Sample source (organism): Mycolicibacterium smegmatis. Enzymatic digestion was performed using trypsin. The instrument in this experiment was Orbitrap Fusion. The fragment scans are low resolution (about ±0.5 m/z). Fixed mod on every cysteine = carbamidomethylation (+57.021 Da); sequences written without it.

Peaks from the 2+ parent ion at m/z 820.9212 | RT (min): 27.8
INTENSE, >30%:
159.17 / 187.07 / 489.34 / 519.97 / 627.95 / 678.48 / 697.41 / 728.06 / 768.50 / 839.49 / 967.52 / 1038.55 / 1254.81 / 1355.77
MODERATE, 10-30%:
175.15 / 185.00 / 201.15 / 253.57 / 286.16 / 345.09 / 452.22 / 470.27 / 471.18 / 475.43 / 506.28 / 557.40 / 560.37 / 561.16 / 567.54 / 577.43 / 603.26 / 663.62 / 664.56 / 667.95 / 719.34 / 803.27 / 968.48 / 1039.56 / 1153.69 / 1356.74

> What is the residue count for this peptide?
17 amino acid residues.

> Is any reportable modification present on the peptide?
No modification to report.

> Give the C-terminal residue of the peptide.
Arginine, written R.

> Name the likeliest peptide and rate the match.
  SVVTTDAQAAHAAGVSR (99%)

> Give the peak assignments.
175.15 [y1], 489.34 [y5], 560.37 [y6], 697.41 [y7], 768.50 [y8], 839.49 [y9], 967.52 [y10], 1038.55 [y11], 519.97 [y11 2+], 1153.69 [y12], 577.43 [y12 2+], 1254.81 [y13], 627.95 [y13 2+], 1355.77 [y14], 678.48 [y14 2+], 728.06 [y15 2+], 187.07 [b2], 286.16 [b3], 603.26 [b6], 475.43 [y10-H2O 2+], 470.27 [b5-H2O], 159.17 [a2], 471.18 [y5-H2O or b5-NH3], 968.48 [y10 isotope], 1039.56 [y11 isotope], 1356.74 [y14 isotope]

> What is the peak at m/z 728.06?
m/z 728.06: y15 2+, the last 15 residues (VTTDAQAAHAAGVSR), charge 2+.

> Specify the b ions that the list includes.
b2, b3 and b6.

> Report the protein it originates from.
Delta(24)-sterol reductase (MSMEG_6283, A0R5R4), residues 2 to 18.

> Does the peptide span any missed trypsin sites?
None.